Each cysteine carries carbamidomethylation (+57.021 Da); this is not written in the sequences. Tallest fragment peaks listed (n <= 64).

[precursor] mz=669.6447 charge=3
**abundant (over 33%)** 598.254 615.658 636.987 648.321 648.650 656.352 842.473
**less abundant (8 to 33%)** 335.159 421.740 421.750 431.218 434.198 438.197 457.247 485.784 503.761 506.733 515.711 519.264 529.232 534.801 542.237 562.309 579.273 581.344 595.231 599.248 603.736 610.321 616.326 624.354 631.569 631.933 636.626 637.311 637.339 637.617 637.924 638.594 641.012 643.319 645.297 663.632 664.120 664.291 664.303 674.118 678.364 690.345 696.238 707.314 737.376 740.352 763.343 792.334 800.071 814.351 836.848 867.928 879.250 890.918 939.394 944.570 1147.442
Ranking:
#1 REQDS[+79.9663]PPM[+15.9949]KPSALDAIR (90%)
PTMs: phosphorylation on S5 and oxidation on M8 | Calculated mass: 2005.9292 Da | Intensity explained: 30% | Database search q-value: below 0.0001 | Source protein: Reticulon-1 (RTN1, Q16799) | Location: 483-499 | Organism: Homo sapiens
Peak assignments: 842.473 is y(8)+, 421.740 is y(8)++, 485.784 is y(9)++ +K, 656.352 is y(12)++ +PPM[+15.9949], 529.232 is b(4)+, 696.238 is b(5)+ +S[+79.9663], 457.247 is y(4)-NH3+, 624.354 is y(12)-CH4SO++, 598.254 is b(5)-H3PO4+, 939.394 is b(8)-H3PO4+, 1147.442 is b(9)-H2O+, 867.928 is b(16)-H3PO4++, 636.987 is precursor-H3PO4+++

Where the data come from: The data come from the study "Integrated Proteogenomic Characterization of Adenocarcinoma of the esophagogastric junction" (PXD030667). The specimen is from Homo sapiens. The digesting enzyme was trypsin. The instrument used was autoflex.